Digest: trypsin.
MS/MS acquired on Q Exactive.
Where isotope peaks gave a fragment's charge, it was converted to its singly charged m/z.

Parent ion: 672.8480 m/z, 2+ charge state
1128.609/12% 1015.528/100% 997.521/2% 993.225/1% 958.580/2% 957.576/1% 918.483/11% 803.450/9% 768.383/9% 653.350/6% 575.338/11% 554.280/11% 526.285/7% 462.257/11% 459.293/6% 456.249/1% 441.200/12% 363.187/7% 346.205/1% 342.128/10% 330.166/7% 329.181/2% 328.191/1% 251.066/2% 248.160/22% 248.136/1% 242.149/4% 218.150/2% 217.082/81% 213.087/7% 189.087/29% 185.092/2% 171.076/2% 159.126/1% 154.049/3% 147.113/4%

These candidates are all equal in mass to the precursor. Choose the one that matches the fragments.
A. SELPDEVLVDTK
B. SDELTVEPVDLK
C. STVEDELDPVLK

A, peptide SELPDEVLVDTK.

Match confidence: 99%
Assignments:
  147.11 y1
  248.16 y2
  363.19 y3
  462.26 y4
  575.34 y5
  803.45 y7
  918.48 y8
  1015.53 y9
  1128.61 y10
  217.08 b2
  330.17 b3
  997.52 y9-H2O
  189.09 a2
  185.09 PD-CO internal
  213.09 PD internal
  342.13 PDE internal
  441.20 PDEV internal
  554.28 PDEVL internal
  653.35 PDEVLV internal